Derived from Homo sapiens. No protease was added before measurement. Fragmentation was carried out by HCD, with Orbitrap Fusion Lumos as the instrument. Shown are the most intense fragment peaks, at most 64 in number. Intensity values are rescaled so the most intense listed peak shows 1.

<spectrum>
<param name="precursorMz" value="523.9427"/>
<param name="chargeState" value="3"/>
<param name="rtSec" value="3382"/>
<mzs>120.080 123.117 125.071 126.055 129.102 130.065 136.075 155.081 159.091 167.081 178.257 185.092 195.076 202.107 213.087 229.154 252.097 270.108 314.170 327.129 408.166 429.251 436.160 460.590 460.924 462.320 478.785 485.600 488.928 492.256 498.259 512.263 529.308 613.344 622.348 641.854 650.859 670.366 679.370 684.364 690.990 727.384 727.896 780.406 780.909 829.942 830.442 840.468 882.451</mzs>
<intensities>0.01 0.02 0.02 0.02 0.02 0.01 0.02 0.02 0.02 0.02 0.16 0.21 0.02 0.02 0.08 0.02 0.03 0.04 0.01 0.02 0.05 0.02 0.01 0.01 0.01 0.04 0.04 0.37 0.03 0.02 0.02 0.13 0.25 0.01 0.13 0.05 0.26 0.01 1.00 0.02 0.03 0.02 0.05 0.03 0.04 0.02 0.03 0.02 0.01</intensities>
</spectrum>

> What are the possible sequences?
DPGGWTVIQRRLDG
Estimated probability: 99%
Alternative assignments: -

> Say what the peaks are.
429.251 y7²⁺, 478.785 y8²⁺, 529.308 y9²⁺, 622.348 y10²⁺, 650.859 y11²⁺, 679.370 y12²⁺, 727.896 y13²⁺, 485.600 y13³⁺, 213.087 b2, 270.108 b3, 327.129 b4, 727.384 y6-NH3, 840.468 y7-NH3, 613.344 y10-H2O²⁺, 641.854 y11-H2O²⁺, 670.366 y12-H2O²⁺, 195.076 b2-H2O, 252.097 b3-H2O, 185.092 a2, 155.081 int(PG), 159.091 imm W